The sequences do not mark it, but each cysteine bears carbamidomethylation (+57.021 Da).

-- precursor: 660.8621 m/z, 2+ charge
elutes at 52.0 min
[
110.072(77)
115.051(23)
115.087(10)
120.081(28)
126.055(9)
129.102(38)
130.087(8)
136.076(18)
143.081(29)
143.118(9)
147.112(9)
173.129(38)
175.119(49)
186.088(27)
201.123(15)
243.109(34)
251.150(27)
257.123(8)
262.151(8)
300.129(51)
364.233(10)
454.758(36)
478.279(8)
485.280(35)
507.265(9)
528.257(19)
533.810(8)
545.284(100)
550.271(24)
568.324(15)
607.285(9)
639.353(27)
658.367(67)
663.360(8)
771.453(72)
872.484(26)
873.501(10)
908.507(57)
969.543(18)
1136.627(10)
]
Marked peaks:
H immonium 110.072
b1 115.051
y1 175.119
b2 186.088
b3 243.109
internal LH 251.150
y2 262.151
b4 300.129
internal LHL 364.233
y7²⁺ 454.758
y4-NH3 528.257
y4 545.284
b6 550.271
y10²⁺ 568.324
y5 658.367
b7 663.360
y6 771.453
b9 873.501
y7 908.507
Ranking:
#1 (carb)-AAGGLHLLPWSR, probability 99%
PTMs: carbamylation on the N-terminus
Theoretical neutral mass: 1319.7099 Da
Error: -0.2 ppm
Explained intensity: 66%
Protein match: Uncharacterized protein KIAA2013 (KIAA2013, Q8IYS2)
Organism: Homo sapiens
Stretches of unproven order: none

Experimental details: The biological source of the sample is Homo sapiens. Experimental condition: material: lung tissue; clinical group: lung squamous cell carcinoma tumor; method: label-free LC-MS/MS, Q Exactive, basic reversed-phase fractionation; fraction: bRPLC fraction 03. Digestion protease: trypsin. Fragmentation: HCD.